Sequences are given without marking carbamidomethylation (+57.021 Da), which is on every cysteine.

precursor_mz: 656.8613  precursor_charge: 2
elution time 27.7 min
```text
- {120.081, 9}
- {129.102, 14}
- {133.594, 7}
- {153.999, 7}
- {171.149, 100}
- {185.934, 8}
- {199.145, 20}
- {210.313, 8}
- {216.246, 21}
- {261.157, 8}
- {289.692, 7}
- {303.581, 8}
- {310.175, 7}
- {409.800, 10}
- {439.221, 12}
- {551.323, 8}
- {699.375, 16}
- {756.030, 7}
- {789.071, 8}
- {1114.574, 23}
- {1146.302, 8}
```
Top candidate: VVGSGTLFIEYK (confidence 90%)
Modifications: none; Calculated monoisotopic mass: 1311.7075 Da; Intensity explained: 63%; Cleavages seen: 4 of 11; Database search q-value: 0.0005; Source protein: Glucosamine 6-phosphate N-acetyltransferase (H312_03220, A0A059EWV6); Location: 60-71; Order not fixed by the main ion series: G3-L7, F8-I9, Y11-K12
Peak labels: 310.18 [y2 +YK], 439.22 [y3 +E], 699.38 [y5 +FI], 1114.57 [y10], 199.15 [b2 +VV], 129.10 [y1-H2O], 171.15 [a2], 120.08 [imm. F]

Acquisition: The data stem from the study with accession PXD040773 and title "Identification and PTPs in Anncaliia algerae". The sample analysed here came from Anncaliia algerae. Protease: trypsin. The mass spectrometer used was Q Exactive HF, with HCD as the fragmentation method.